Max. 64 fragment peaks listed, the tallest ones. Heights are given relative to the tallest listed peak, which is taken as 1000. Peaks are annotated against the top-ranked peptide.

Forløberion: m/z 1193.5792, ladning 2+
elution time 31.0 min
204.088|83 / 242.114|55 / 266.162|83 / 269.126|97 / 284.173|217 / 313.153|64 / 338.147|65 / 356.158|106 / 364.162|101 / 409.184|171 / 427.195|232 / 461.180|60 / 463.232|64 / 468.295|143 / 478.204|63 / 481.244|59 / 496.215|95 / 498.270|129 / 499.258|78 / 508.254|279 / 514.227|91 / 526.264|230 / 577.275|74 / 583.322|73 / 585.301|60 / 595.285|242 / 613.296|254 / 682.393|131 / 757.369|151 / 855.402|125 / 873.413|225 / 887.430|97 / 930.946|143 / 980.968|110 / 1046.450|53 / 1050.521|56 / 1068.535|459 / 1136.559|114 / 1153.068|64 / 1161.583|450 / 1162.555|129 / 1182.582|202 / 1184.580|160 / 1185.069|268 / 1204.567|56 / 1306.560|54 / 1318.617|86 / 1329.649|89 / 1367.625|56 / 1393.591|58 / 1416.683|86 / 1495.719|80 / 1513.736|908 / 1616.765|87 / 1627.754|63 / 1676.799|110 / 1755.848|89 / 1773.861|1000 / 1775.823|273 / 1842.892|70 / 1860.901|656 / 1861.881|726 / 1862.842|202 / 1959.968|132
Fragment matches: 284.173 [y2], 468.295 [y4], 583.322 [y5], 682.393 [y6], 1068.535 [y10], 1182.582 [y11], 1329.649 [y12], 1416.683 [y13], 1513.736 [y14], 757.369 [y14++], 1676.799 [y15], 1773.861 [y16], 887.430 [y16++], 1860.901 [y17], 930.946 [y17++], 1959.968 [y18], 1136.559 [y22++], 269.126 [b4], 356.158 [b5], 427.195 [b6], 526.264 [b7], 613.296 [b8], 873.413 [b10], 1204.567 [b13], 1318.617 [b14], 266.162 [y2-H2O], 1050.521 [y10-H2O], 1495.719 [y14-H2O], 1755.848 [y16-H2O], 338.147 [b5-H2O], 409.184 [b6-H2O], 508.254 [b7-H2O], 595.285 [b8-H2O], 855.402 [b10-H2O], 498.270 [a7], 585.301 [a8], 1184.580 [precursor-H2O++], 1185.069 [precursor-NH3++], 242.114 [internal-PGS], 313.153 [internal-PGSA]
Proposed peptide: GGPGSAVSPYPSFNPSSDVDALHK - near certain, 99%
Mods: none
Mass error: +8.4 ppm
Backbone bonds with an ion: 16 of 23
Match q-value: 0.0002
From protein: Annexin A1 (ANXA1, Q8HZM6)
Protein positions: 30-53
Protein's organism: Equus caballus

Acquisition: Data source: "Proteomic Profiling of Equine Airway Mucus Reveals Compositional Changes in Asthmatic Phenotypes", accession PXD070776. The biological material was derived from Equus caballus. Conditions of this sample: material: airway mucus from bronchoalveolar lavage fluid; extract: Alcian Blue precipitated mucus pellet, FASP tryptic digest. The proteins had been digested by trypsin. Spectra from Q Exactive HF, fragmentation method HCD.